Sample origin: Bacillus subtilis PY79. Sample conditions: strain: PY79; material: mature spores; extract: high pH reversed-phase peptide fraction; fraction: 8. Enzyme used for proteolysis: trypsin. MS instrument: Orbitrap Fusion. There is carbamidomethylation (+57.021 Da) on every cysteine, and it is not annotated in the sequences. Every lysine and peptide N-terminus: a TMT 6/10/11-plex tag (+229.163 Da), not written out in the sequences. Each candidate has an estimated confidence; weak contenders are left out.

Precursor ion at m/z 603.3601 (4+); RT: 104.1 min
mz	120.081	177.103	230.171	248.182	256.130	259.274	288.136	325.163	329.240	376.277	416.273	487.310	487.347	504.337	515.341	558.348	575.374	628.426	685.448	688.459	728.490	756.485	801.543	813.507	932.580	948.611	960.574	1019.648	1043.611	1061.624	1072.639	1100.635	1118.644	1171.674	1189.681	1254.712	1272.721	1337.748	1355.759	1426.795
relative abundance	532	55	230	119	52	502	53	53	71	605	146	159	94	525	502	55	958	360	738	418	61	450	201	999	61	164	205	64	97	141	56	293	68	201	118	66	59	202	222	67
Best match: VSVIGAGFTGATTAFLIAQK
Posterior probability: 0.99
Alternatives: nothing close
Modified residues: only the fixed ones
Calculated mass: 2409.4037 Da
Share of listed intensity explained: 86%
Bond coverage: 18 of 19
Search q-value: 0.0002
Taxon: Bacillus subtilis
Measured neutral mass: 2409.411 Da
Assignments: b7 at 813.507, y3 at 575.374, b5 at 685.448, y1 at 376.277, F immonium at 120.081, y2 at 504.337, b3 at 515.341, b6 at 756.485, y4 at 688.459, b4 at 628.426, b10-H2O at 1100.635, tag ion at 230.171, b8 at 960.574, b11-H2O at 1171.674, y5 at 801.543, y6 at 948.611, y2-NH3 at 487.310, b2 at 416.273, b9 at 1061.624, b11 at 1189.681, b9-H2O at 1043.611, a3 at 487.347, b1 at 329.240, b10 at 1118.644, y7 at 1019.648, a8 at 932.580, a6 at 728.490, b12-H2O at 1272.721, y3-NH3 at 558.348